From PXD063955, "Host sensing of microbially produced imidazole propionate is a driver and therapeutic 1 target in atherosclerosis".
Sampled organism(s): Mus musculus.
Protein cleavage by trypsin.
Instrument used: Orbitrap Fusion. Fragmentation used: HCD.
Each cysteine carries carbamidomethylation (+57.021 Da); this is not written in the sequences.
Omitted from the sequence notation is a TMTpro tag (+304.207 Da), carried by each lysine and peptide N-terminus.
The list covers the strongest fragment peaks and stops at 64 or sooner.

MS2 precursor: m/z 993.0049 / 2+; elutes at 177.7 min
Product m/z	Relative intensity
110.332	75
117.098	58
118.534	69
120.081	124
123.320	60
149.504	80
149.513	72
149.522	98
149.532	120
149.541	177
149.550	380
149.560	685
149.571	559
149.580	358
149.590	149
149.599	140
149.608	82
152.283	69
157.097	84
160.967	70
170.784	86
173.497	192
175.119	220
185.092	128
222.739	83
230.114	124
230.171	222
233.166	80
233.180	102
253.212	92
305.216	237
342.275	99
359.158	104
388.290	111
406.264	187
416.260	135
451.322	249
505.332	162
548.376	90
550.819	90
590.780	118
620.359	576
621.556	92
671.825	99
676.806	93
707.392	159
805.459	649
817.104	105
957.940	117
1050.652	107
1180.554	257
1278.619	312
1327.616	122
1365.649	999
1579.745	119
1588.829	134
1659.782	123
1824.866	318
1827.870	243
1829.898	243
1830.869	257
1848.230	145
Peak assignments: {"imm. F": 120.081, "y1": 175.119, "intact tag": 305.216, "b1": 406.264, "y3": 416.260, "b2": 505.332, "b3": 620.359, "b4": 707.392, "y6": 805.459, "b8": 1180.554, "y10": 1278.619, "b9": 1327.616, "y11": 1365.649, "y13": 1579.745}
Best hit: TVDSPTCDFLELQR
Assignment confidence: 0.99
Modifications: only the fixed ones
Theoretical neutral mass: 1983.9896 Da
Matched intensity: 36%
Backbone bonds with an ion: 8 of 13
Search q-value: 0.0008
Termini: one end was not made by the enzyme
Order not shown by the fragments: P5-D8, L10-E11, L12-Q13